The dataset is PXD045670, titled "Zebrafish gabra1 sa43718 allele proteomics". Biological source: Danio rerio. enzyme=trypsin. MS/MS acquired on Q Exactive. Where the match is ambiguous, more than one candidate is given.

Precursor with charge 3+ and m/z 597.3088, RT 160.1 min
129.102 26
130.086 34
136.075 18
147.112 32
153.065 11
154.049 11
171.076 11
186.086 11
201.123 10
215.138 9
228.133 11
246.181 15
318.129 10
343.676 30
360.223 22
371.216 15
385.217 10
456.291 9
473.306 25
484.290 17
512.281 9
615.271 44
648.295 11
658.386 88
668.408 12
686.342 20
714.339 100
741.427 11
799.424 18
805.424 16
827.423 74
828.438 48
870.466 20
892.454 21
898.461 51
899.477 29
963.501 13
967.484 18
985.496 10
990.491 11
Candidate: DDLRDVLASM[Oxidation]GQLNVK (high)
Modified residues: oxidation on M10; Formula: C74H128N22O27S; Calculated monoisotopic mass: 1788.9040 Da; Precursor error: +0.3 ppm; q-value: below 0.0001; Taxon: Danio rerio; Order not fixed by the main ion series: D1-D5, G11-Q12
Peak annotations: 129.102: y(1)-H2O, 130.086: y(1)-NH3, 147.112: y(1), 186.086: GQ internal, 228.133: LN internal, 246.181: y(2), 360.223: y(3), 385.217: DLR internal, 473.306: y(4), 484.290: LRDV internal, 615.271: b(5), 658.386: y(6), 686.342: a(6), 714.339: b(6), 741.427: y(7)-CH4SO, 799.424: a(7), 805.424: y(7), 827.423: b(7), 870.466: a(8), 892.454: y(8), 898.461: b(8), 967.484: b(9)-H2O, 985.496: b(9)